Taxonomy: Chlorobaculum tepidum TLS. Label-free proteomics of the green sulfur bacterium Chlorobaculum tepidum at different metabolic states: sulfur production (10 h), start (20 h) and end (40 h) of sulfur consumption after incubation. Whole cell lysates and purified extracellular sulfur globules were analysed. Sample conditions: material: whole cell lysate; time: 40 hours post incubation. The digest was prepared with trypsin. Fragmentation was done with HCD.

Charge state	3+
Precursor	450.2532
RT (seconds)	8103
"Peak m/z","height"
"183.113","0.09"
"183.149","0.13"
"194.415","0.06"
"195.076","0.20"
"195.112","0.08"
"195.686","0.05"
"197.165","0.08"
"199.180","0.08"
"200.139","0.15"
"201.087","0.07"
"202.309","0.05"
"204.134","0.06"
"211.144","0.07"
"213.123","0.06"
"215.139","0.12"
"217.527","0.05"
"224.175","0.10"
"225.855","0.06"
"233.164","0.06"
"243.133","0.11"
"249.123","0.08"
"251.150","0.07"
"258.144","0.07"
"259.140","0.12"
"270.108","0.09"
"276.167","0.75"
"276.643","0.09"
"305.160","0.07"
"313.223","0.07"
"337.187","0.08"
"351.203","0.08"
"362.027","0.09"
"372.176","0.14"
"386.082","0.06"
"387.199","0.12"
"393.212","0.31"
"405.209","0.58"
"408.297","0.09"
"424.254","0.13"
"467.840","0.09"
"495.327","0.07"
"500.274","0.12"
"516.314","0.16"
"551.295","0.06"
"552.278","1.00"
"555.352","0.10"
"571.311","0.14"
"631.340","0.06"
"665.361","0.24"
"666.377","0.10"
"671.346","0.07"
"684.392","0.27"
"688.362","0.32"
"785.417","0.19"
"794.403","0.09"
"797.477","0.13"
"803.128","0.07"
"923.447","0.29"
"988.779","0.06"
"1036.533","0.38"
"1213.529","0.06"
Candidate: LAKLEELFETR
Match confidence: secure
Alternative assignments: n/a
Modified residues: none
Elemental formula: C61H101N15O19
Matched intensity: 57%
Bond coverage: 7 of 10
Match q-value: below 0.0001
From protein: Hydrolase, haloacid dehalogenase-like family (CT1315, Q8KCU5)
Protein's organism: Chlorobaculum tepidum
Order taken from the database: L1-K3, T10-R11
Peaks accounted for:
276.17  y2
405.21  y3
552.28  y4
276.64  y4^2+
665.36  y5
794.40  y6
923.45  y7
1036.53  y8
313.22  b3
555.35  b5
684.39  b6
797.48  b7
259.14  y2-NH3
387.20  y3-H2O
408.30  b4-H2O
666.38  b6-H2O
200.14  AK internal
215.14  LE-CO internal
243.13  LE internal
372.18  LEE internal
500.27  KLEE internal